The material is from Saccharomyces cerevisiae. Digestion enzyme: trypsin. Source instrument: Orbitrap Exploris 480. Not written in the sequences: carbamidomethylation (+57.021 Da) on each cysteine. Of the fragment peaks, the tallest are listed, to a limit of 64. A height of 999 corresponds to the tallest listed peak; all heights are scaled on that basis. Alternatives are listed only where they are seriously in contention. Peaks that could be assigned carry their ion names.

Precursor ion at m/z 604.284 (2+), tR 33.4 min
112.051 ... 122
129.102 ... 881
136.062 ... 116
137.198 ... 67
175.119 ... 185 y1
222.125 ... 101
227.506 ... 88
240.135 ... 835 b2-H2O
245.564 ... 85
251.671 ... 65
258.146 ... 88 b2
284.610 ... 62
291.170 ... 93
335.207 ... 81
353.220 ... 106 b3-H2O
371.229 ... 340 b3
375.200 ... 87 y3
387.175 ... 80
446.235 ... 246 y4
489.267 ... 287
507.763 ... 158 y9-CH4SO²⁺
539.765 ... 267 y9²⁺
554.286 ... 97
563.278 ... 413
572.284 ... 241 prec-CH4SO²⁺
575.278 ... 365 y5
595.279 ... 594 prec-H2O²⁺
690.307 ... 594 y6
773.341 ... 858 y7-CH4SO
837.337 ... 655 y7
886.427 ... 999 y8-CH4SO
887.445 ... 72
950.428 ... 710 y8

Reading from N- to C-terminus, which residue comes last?
Arginine, symbol R.

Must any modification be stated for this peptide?
Yes, the peptide bears oxidation on M4.

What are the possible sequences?
EKIM(ox)DEAAER - 99%

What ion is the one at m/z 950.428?
You are looking at y8 at m/z 950.428, which corresponds to the last 8 residues (IMDEAAER), charge 1+.